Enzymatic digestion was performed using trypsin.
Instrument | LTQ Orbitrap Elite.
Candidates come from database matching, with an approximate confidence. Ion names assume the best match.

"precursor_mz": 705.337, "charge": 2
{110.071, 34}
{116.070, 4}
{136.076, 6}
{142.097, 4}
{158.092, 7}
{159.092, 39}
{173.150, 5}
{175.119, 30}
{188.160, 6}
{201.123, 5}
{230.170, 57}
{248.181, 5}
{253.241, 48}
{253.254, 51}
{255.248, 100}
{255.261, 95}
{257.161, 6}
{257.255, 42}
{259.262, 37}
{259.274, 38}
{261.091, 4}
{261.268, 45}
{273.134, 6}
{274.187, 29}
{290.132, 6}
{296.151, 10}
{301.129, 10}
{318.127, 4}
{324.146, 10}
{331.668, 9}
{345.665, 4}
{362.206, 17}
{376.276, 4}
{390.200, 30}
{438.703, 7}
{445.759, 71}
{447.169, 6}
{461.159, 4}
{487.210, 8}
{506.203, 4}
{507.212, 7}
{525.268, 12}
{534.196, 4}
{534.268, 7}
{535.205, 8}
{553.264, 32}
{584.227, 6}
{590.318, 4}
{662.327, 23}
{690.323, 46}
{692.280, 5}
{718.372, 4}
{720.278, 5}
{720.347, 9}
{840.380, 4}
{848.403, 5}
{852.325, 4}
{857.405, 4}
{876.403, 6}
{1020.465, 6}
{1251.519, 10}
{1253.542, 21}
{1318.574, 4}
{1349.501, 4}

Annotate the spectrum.
175.119 y1, 274.187 y2, 534.268 y4, 720.347 y5, 857.405 y6, 1020.465 y7, 390.200 b1, 553.264 b2, 690.323 b3, 876.403 b4, 438.703 b4^2, 158.092 y1-NH3, 257.161 y2-NH3, 840.380 y6-NH3, 362.206 a1, 525.268 a2, 662.327 a3, 848.403 a4, 447.169 int WME, 487.210 int YHW, 584.227 int HWME, 110.071 immonium H, 136.076 immonium Y, 159.092 immonium W, 230.170 whole tag

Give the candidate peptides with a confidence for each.
(+229.16)-C(+57.02)YHWMEVR
Estimated confidence: 99%
Alternative assignments: none in contention